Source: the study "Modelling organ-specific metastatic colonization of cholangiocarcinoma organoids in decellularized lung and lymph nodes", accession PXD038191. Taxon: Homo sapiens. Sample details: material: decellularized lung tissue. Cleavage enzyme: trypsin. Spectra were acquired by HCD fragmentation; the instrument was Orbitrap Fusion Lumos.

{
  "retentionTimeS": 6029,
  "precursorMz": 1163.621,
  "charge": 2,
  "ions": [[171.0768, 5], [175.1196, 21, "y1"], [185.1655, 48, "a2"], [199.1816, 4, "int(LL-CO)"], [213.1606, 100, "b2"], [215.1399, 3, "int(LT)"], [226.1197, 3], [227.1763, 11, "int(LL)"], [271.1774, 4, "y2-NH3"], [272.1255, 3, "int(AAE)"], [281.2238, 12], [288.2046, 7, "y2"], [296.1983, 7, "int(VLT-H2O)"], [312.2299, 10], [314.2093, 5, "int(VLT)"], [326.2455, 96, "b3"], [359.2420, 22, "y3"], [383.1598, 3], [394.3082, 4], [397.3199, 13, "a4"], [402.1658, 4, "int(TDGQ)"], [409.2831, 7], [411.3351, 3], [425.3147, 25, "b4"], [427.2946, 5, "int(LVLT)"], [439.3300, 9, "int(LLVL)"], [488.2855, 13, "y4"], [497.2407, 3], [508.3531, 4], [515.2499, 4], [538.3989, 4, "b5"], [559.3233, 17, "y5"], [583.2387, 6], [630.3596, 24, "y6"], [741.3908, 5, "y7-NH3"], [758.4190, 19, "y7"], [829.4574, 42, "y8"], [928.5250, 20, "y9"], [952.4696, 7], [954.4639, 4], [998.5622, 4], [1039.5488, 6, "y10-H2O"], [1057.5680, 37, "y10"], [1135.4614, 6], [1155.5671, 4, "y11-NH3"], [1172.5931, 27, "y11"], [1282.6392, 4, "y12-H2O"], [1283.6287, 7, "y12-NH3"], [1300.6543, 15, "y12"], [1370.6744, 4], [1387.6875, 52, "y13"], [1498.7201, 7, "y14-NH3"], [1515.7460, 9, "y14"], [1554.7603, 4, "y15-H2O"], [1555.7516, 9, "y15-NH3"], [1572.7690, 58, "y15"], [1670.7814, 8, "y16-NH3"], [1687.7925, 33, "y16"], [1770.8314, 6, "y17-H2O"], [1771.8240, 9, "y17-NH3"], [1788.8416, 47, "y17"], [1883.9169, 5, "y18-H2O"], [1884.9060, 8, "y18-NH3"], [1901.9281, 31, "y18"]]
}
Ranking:
  VLLVLTDGQSQDEVAQAAEALR: 99%
Modifications: none | Formula: C99H168N28O36 | Explained intensity: 91% | Bond coverage: 20 of 21 | Protein: Collagen alpha-6(VI) chain (COL6A6, A6NMZ7) | Position in protein: 1105-1126 | Neutral mass: 2325.227 Da | Termini: one end was not made by the enzyme